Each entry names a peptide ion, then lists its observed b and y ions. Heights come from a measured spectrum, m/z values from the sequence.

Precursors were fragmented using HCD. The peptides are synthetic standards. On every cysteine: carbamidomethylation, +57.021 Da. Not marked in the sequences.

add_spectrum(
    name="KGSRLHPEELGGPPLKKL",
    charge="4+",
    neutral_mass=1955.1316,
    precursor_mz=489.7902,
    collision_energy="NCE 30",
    peakList=[(132.102,9,"y1"),(260.197,9,"y2"),(299.718,3,"y5^2+"),(340.204,9,"b6^2+"),(345.517,3,"b9^3+"),(348.244,26,"y6^2+"),(376.755,6,"y7^2+"),(383.212,1,"b10^3+"),(388.292,9,"y3"),(402.219,6,"b11^3+"),(405.266,6,"y8^2+"),(421.226,4,"b12^3+"),(426.587,23,"y12^3+"),(453.251,6,"b8^2+"),(501.376,6,"y4"),(517.773,30,"b9^2+"),(566.321,3,"b16^3+"),(574.315,9,"b10^2+"),(590.850,1,"y11^2+"),(598.429,51,"y5"),(602.825,11,"b11^2+"),(609.020,7,"b17^3+"),(610.019,19,"y17^3+"),(631.336,100,"b12^2+"),(639.377,7,"y12^2+"),(679.400,17,"b6"),(695.481,6,"y6"),(784.931,4,"b15^2+"),(809.524,4,"y8"),(848.978,1,"b16^2+")]
)

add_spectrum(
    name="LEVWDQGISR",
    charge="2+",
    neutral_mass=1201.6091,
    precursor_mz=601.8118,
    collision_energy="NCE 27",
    peakList=[(175.119,3,"y1"),(243.134,100,"b2"),(262.151,9,"y2"),(342.202,21,"b3"),(375.235,2,"y3"),(431.214,7,"y7^2+"),(432.257,13,"y4"),(480.749,21,"y8^2+"),(528.282,4,"b4"),(545.270,2,"y9^2+"),(560.315,20,"y5"),(643.309,2,"b5"),(675.342,47,"y6"),(861.421,75,"y7"),(941.473,3,"b8"),(960.490,54,"y8"),(1089.532,7,"y9")]
)

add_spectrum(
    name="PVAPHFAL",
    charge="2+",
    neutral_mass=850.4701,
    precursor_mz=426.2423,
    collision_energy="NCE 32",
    peakList=[(132.102,15,"y1"),(197.128,32,"b2"),(203.139,11,"y2"),(251.642,100,"b5^2+"),(268.166,15,"b3"),(325.176,37,"b6^2+"),(350.207,4,"y3"),(360.695,12,"b7^2+"),(365.218,12,"b4"),(487.266,29,"y4"),(502.277,67,"b5"),(584.319,35,"y5"),(655.356,20,"y6"),(754.425,10,"y7")]
)

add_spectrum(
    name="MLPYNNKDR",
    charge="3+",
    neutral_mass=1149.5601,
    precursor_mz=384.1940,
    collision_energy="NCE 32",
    peakList=[(175.119,75,"y1"),(245.132,11,"b2"),(266.646,2,"y4^2+"),(290.146,16,"y2"),(323.667,9,"y5^2+"),(405.199,32,"y6^2+"),(418.241,15,"y3"),(453.725,56,"y7^2+"),(532.284,27,"y4"),(646.327,100,"y5"),(809.390,94,"y6"),(906.443,5,"y7")]
)

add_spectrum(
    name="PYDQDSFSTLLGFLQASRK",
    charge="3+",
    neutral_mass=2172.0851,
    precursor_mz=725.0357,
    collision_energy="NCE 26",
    peakList=[(261.123,33,"b2"),(376.150,22,"b3"),(461.283,11,"y4"),(589.342,22,"y5"),(702.426,22,"y6"),(777.936,22,"y14^2+"),(835.449,22,"y15^2+"),(899.478,22,"y16^2+"),(906.516,56,"y8"),(956.992,100,"y17^2+"),(1019.600,11,"y9"),(1038.523,33,"y18^2+")]
)

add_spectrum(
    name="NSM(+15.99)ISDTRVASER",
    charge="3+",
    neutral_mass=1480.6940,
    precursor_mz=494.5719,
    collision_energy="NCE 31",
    peakList=[(175.119,8,"y1"),(202.082,6,"b2"),(349.118,9,"b3"),(391.194,2,"y3"),(409.728,100,"y7^2+"),(462.231,5,"y4"),(467.241,10,"y8^2+"),(510.757,56,"y9^2+"),(561.299,3,"y5"),(567.299,64,"y10^2+"),(640.817,26,"y11^2+"),(684.333,12,"y12^2+")]
)

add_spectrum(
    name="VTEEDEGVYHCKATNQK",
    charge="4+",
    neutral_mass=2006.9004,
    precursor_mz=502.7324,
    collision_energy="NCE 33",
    peakList=[(138.089,8,"y2^2+"),(147.113,14,"y1"),(201.123,31,"b2"),(275.171,9,"y2"),(383.854,3,"y9^3+"),(389.214,11,"y3"),(425.216,11,"y7^2+"),(435.884,4,"y11^3+"),(490.262,19,"y4"),(493.745,53,"y8^2+"),(517.240,3,"y13^3+"),(561.299,27,"y5"),(574.235,7,"b5"),(575.277,76,"y9^2+"),(624.811,14,"y10^2+"),(653.322,100,"y11^2+"),(689.394,17,"y6"),(717.843,36,"y12^2+"),(775.357,59,"y13^2+"),(839.878,63,"y14^2+"),(849.425,38,"y7"),(904.399,12,"y15^2+"),(986.484,17,"y8"),(1149.547,13,"y9")]
)

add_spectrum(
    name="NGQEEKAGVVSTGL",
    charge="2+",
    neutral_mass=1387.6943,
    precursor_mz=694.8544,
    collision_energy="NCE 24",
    peakList=[(132.102,8,"y1"),(172.072,6,"b2"),(189.123,39,"y2"),(290.171,66,"y3"),(300.130,28,"b3"),(377.203,81,"y4"),(429.173,18,"b4"),(457.222,11,"b9^2+"),(476.271,36,"y5"),(506.757,24,"b10^2+"),(550.273,19,"b11^2+"),(558.215,21,"b5"),(575.340,3,"y6"),(600.796,9,"b12^2+"),(609.322,9,"y12^2+"),(629.307,13,"b13^2+"),(632.361,7,"y7"),(637.833,7,"y13^2+"),(703.398,8,"y8"),(757.348,13,"b7"),(814.369,9,"b8"),(831.493,14,"y9"),(913.437,64,"b9"),(960.536,19,"y10"),(1012.506,100,"b10"),(1089.579,32,"y11"),(1099.538,37,"b11"),(1200.585,9,"b12"),(1257.607,5,"b13")]
)